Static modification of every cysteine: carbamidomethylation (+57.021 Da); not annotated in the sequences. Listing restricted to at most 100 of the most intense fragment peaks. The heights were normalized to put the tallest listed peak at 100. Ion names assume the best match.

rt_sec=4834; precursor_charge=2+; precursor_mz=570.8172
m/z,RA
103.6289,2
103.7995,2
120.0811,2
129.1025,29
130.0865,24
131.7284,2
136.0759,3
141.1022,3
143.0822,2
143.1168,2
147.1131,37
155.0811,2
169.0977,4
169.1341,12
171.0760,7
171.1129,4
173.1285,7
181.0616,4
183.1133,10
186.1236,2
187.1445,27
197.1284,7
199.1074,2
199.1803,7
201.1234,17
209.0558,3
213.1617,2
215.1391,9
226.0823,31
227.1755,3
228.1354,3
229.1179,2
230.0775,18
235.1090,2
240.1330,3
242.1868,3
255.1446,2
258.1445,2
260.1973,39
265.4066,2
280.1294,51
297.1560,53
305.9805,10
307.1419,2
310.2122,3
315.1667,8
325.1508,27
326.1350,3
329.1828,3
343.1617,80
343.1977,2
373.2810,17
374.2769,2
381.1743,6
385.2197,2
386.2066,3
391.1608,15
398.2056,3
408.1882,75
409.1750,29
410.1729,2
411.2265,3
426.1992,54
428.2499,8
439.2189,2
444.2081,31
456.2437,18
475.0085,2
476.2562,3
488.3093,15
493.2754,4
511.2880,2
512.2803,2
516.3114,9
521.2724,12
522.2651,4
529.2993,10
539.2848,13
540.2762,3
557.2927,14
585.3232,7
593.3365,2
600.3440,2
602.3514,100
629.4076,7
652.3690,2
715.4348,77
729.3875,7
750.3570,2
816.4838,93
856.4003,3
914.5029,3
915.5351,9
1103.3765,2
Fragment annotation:
y1 147.1131
y2 260.1973
y3 373.2810
y4 488.3093
y5 602.3514
y6 715.4348
y7 816.4838
b2 226.0823
b3 325.1508
b4 426.1992
b5 539.2848
y1-18 129.1025
y1-17 130.0865
y2-18 242.1868
y5-17 585.3232
b2-17 209.0558
b3-18 307.1419
b4-18 408.1882
b4-17 409.1750
b5-18 521.2724
a3 297.1560
a4 398.2056
a5 511.2880
VT-28 internal 173.1285
VT-18 internal 183.1133
TI-28 internal 187.1445
TI-18 internal 197.1284
II-28 internal 199.1803
VT internal 201.1234
TI internal 215.1391
II internal 227.1755
IN internal 228.1354
DI internal 229.1179
ND internal 230.0775
NVT internal 315.1667
TIN internal 329.1828
IND internal 343.1617
NVTI internal 428.2499
TIND internal 444.2081
INDI internal 456.2437
What it could be:
1. (pyro)-QNVTINDIIK | 0.99
Modified residues: cyclisation to pyroglutamate on the N-terminus
Monoisotopic mass: 1139.6186 Da
Intensity explained: 79%
Bond coverage: 8 of 9
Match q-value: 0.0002
From protein: V-type ATP synthase alpha chain (atpA, Q184E7)
Measured neutral mass: 1139.620 Da

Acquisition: Origin (species): Clostridioides difficile 630. The sample: strain: 630; material: spores; extract: total spore proteins, urea 8 M. The proteins were cleaved with trypsin. Which instrument and fragmentation? Q Exactive HF and HCD.